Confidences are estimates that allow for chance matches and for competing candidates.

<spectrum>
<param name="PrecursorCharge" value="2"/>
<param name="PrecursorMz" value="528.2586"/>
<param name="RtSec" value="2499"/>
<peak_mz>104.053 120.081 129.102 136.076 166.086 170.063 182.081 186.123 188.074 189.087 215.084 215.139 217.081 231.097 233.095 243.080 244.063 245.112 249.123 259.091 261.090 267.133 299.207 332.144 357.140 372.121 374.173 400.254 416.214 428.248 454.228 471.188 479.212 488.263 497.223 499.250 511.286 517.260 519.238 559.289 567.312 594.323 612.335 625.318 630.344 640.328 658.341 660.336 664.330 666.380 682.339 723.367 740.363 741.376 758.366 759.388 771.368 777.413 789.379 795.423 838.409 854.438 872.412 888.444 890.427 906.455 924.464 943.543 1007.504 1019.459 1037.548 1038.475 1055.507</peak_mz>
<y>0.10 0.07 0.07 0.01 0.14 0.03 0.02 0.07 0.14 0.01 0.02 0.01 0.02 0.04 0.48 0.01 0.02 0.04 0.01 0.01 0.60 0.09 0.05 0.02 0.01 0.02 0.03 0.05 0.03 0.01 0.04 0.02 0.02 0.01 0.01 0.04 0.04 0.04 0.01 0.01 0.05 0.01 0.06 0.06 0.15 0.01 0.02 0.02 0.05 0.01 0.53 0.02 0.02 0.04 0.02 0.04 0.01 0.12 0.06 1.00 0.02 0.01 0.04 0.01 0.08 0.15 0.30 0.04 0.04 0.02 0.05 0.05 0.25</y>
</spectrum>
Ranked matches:
1. MEIGKTETF, probability 99%
Modified residues: none; Elemental formula: C46H74N10O16S; Theoretical neutral mass: 1054.5005 Da; Explained intensity: 77%
Identified fragments:
166.086	y1
267.133	y2
497.223	y4
625.318	y5
682.339	y6
795.423	y7
924.464	y8
261.090	b2
374.173	b3
559.289	b5
660.336	b6
789.379	b7
890.427	b8
249.123	y2-H2O
479.212	y4-H2O
664.330	y6-H2O
777.413	y7-H2O
906.455	y8-H2O
243.080	b2-H2O
771.368	b7-H2O
872.412	b8-H2O
233.095	a2
1055.507	prec
186.123	int GK
231.097	int TE
299.207	int IGK
332.144	int TET
400.254	int IGKT
416.214	int GKTE
428.248	int EIGK
104.053	immonium M
120.081	immonium F

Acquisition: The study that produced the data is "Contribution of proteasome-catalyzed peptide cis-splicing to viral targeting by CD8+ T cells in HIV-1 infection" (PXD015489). The specimen is from Homo sapiens. Sample conditions: strain: C8166; material: T cell line cells; treatment: HIV-1 IIIB infection; extract: HLA class I-bound peptides (W6/32 immunoprecipitation). There was no protease digestion in this experiment. The instrument was Orbitrap Fusion Lumos.